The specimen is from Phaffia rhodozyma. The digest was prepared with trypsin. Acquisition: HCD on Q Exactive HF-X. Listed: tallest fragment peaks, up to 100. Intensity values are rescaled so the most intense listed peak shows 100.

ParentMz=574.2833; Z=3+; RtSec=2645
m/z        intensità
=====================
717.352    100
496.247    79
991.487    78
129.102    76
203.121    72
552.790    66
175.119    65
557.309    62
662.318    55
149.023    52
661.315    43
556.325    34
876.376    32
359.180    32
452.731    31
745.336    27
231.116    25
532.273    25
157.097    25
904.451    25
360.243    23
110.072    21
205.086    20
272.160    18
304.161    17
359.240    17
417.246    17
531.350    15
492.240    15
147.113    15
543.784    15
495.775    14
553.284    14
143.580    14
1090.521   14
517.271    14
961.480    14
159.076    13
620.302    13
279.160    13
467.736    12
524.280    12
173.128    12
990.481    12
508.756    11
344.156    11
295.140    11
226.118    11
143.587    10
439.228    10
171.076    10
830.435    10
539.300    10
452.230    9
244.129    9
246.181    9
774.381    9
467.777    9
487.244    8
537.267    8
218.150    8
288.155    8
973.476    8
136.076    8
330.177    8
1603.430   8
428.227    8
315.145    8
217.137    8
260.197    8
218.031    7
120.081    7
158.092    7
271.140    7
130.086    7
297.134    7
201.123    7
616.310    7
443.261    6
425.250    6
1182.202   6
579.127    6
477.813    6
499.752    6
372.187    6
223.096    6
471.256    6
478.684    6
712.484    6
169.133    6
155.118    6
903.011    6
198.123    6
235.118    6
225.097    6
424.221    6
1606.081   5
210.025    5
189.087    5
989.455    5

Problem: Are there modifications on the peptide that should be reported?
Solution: Yes, a diglycine remnant of ubiquitin on K5.

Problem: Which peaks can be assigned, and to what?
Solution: [(143.580, "y2-H2O++"), (158.092, "y1-NH3"), (175.119, "y1"), (203.121, "a2"), (231.116, "b2"), (304.161, "y2"), (359.180, "y6++"), (492.240, "y4"), (616.310, "int K[GG]EML"), (620.302, "y5"), (717.352, "y6"), (830.435, "y7"), (961.480, "y8"), (1090.521, "y9")]

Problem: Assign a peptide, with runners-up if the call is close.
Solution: MVASK[GG]EMLPQSTER (near certain, 99%)

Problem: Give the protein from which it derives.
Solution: PolyC-binding proteins alphaCP-1 and related KH domain proteins (A0A0F7SSP8), residues 1 to 14.

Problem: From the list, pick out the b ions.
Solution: b2.

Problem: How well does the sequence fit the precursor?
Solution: The calculated m/z comes out at 574.2834, for an error of -0.2 ppm.

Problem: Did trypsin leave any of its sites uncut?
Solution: Missed cleavages: none.